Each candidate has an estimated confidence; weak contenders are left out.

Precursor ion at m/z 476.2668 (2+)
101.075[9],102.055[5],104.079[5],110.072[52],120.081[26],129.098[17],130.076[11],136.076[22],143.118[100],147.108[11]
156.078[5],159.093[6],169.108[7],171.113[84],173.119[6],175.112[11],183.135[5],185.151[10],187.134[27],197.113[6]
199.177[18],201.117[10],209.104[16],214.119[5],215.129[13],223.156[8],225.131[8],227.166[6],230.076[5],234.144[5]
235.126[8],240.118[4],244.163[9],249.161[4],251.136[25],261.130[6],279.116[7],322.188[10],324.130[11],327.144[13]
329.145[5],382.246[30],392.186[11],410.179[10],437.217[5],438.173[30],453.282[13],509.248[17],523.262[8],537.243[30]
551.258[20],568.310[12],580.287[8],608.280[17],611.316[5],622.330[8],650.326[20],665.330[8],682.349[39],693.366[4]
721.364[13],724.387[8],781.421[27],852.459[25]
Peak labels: 382.246 is y3 | 453.282 is y4 | 568.310 is y5 | 682.349 is y6 | 781.421 is y7 | 852.459 is y8 | 171.113 is b2 | 665.330 is y6-NH3 | 143.118 is a2 | 322.188 is AHL internal | 324.130 is DAH internal | 329.145 is VND internal | 437.217 is DAHL internal | 438.173 is NDAH internal | 110.072 is immonium H
Best match: VAVNDAHLL (confidence 99%)
Chemical formula: C42H70N12O13
Monoisotopic mass: 950.5185 Da
Error: +0.5 ppm
Explained intensity: 46%
Neutral mass: 950.519 Da
Termini: one end was not made by the enzyme

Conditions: The sample was prepared from Homo sapiens. Sample details: material: saliva. Proteins were cut into peptides with trypsin. MS used: Q Exactive.